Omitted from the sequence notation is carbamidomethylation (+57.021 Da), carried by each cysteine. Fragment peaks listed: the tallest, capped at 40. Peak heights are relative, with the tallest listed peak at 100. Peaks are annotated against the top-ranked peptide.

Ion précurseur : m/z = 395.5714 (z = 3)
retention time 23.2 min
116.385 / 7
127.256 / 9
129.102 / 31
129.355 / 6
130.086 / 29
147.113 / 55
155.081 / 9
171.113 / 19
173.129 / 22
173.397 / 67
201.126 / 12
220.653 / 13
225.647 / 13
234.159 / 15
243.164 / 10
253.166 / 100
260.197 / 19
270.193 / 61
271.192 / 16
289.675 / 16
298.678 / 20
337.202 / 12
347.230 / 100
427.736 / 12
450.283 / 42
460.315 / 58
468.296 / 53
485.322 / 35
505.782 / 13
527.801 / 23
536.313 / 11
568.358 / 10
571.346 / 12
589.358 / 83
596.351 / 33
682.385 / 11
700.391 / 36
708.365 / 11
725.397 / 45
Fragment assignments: 147.113: y1; 260.197: y2; 347.230: y3; 460.315: y4; 589.358: y5; 536.313: y9²⁺; 270.193: b2; 468.296: b4; 596.351: b5; 298.678: b5²⁺; 725.397: b6; 129.102: y1-H2O; 130.086: y1-NH3; 571.346: y5-H2O; 700.391: y6-NH3; 527.801: y9-NH3²⁺; 253.166: b2-NH3; 450.283: b4-H2O; 225.647: b4-H2O²⁺; 289.675: b5-H2O²⁺; 708.365: b6-NH3; 568.358: a5; 173.129: IS-CO internal; 201.126: IS internal
Candidate: LRPTQEISLK
Match confidence: very strong
Next best: none close
Mods: none
Molecular formula: C52H93N15O16
Calculated mass: 1183.6925 Da
Error: -0.1 ppm
Bond coverage: 8 of 9
Protein: Small ribosomal subunit protein uS4 (rpsD, A0A0D8FYR5)
Organism: Ferrimicrobium acidiphilum
Measured neutral mass: 1183.692 Da
Order taken from the database: P3-T4

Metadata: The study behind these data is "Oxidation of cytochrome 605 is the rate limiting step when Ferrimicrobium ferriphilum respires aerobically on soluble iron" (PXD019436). Sample from Ferrimicrobium acidiphilum DSM 19497. Sample conditions: run type: fraction series; strain: DSM 19497; material: cells; fraction: basic reverse phase fraction 08. Protease for the digest: trypsin. Peptides were fragmented with HCD and the spectra were recorded on Orbitrap Fusion.